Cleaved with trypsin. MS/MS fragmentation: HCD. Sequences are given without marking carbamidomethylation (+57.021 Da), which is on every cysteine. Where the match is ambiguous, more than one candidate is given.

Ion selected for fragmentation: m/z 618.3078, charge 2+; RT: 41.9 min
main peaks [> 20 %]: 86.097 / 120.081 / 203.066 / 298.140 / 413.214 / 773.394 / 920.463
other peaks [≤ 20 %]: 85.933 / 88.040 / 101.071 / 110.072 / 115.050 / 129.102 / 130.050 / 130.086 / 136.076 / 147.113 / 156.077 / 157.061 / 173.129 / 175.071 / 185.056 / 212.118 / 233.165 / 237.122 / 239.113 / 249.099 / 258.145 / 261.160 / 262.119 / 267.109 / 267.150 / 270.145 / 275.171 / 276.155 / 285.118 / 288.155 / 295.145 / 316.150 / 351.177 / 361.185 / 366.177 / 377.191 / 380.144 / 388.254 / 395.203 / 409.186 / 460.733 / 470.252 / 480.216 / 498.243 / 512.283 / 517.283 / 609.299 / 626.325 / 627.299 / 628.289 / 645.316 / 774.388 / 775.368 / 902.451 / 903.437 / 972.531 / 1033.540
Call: DSLFFNVHEK
Conf.: 99%
Modifications: none
Molecular formula: C57H82N14O17
Precursor error: +2.3 ppm
Cleavages seen: 8 of 9
Observed mass: 1234.601 Da
Order not fixed by the main ion series: D1-S2
Ions assigned: y1 +K (147.113), y2 +E (276.155), y3 +H (413.214), y4 +V (512.283), y5 +N (626.325), y6 +F (773.394), y7 +F (920.463), y7 2+ (460.733), y8 +L (1033.540), b2 +DS (203.066), b3 +L (316.150), y1-H2O (129.102), y1-NH3 (130.086), y2-H2O (258.145), y3-H2O (395.203), y7-H2O (902.451), y7-NH3 (903.437), b2-H2O (185.056), b3-H2O (298.140), a1 (88.040), a2 (175.071), a3 (288.155), precursor-H2O 2+ (609.299), LF-CO internal (233.165), HE-CO internal (239.113), HE-H2O internal (249.099), LF internal (261.160), FN internal (262.119), HE internal (267.109), FF-CO internal (267.150), FF internal (295.145), NVH internal (351.177), FNV internal (361.185), VHE internal (366.177), FFN internal (409.186), FNVH internal (498.243), Imm-L/I (86.097), Imm-H (110.072), Imm-F (120.081)
Probably mixed in: TYDAGVIELAGK (2+), giving y3 (275.171), b3 (380.144), y4 (388.254), y10 (972.531)